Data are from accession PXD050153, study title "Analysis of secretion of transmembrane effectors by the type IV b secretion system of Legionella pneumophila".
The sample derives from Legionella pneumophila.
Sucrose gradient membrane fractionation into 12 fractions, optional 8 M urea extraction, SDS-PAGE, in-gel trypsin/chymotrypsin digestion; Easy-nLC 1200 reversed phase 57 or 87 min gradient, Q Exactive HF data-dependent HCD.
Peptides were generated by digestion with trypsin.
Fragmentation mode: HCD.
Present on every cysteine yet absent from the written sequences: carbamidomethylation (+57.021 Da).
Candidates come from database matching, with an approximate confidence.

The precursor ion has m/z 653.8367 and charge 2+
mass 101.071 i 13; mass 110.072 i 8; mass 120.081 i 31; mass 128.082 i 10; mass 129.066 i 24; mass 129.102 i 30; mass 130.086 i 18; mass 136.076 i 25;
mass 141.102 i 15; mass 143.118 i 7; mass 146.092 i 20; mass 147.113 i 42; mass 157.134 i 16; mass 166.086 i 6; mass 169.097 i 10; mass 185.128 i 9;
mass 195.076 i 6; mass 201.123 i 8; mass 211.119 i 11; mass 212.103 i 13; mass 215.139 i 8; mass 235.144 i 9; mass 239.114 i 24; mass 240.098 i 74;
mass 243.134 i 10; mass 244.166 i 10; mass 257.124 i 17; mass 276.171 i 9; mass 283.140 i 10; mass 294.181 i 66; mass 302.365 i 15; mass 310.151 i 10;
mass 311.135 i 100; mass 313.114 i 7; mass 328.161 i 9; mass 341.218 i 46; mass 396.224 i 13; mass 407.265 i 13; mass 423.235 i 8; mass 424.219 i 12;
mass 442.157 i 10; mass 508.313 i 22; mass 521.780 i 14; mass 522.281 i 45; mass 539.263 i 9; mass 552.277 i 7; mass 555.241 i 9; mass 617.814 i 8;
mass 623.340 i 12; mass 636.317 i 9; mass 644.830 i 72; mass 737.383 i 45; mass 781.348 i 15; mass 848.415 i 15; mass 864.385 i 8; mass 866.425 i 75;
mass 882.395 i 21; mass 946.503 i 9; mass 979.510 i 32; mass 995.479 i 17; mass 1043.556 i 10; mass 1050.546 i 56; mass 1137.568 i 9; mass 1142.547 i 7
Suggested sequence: QQALENDTIFK
Confidence in the match: 0.99
Modified residues: none
Mass error: +1.8 ppm
Matched intensity: 69%
Bonds covered: 9 of 10
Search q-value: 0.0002
Order taken from the database: none
Assigned peaks:
147.113,y1
294.181,y2
407.265,y3
508.313,y4
623.340,y5
737.383,y6
866.425,y7
979.510,y8
1050.546,y9
257.124,b2
328.161,b3
129.102,y1-H2O
130.086,y1-NH3
276.171,y2-H2O
848.415,y7-H2O
239.114,b2-H2O
240.098,b2-NH3
310.151,b3-H2O
311.135,b3-NH3
423.235,b4-H2O
424.219,b4-NH3
552.277,b5-H2O
781.348,b7-H2O
882.395,b8-H2O
995.479,b9-H2O
1142.547,b10-H2O
101.071,a1
644.830,p-H2O 2+
157.134,int AL-CO
185.128,int AL
215.139,int TI
243.134,int LE
120.081,Imm-F